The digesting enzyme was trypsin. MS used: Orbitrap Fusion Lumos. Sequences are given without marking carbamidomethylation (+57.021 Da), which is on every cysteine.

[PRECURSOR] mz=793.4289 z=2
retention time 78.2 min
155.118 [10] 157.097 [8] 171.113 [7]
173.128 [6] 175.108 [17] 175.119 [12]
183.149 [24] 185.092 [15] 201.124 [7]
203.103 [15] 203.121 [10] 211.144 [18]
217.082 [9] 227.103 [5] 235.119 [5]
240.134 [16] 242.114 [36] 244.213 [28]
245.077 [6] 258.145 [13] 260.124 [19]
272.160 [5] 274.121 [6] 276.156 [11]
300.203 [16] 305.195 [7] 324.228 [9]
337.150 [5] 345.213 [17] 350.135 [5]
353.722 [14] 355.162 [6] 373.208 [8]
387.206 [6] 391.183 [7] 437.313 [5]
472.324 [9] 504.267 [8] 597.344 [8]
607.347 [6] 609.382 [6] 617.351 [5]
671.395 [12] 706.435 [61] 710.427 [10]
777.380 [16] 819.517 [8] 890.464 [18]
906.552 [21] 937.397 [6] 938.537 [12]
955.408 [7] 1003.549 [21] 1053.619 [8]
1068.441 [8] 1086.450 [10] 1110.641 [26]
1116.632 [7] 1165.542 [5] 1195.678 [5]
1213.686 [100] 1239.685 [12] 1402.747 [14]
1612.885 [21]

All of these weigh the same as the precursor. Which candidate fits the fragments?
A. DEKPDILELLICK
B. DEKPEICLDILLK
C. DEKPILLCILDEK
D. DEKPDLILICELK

Best fit: C

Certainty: firm
Annotated peaks:
1213.686	y10
1003.549	y8
890.464	y7
777.380	y6
258.145	y2-H2O
671.395	y11 2+
276.156	y2
710.427	int. PILLCI
324.228	int. PIL
217.082	a2
597.344	int. PILLC
504.267	y4
1116.632	y9
391.183	y3
355.162	b3-H2O
387.206	int. LLC
607.347	y10 2+
245.077	b2
1195.678	b10
437.313	int. PILL
617.351	y5
Probably co-isolated: TTGIVMDSGDGVSHTVPIYEGFSLPHAILR [z=4] - y1 175.119, b2 203.103, b3 260.124, b4 373.208, y4 472.324, y5 609.382, y6 706.435, y7 819.517, y8 906.552, y9 1053.619, y10 1110.641, y11 1239.685, y12 1402.747, y14 1612.885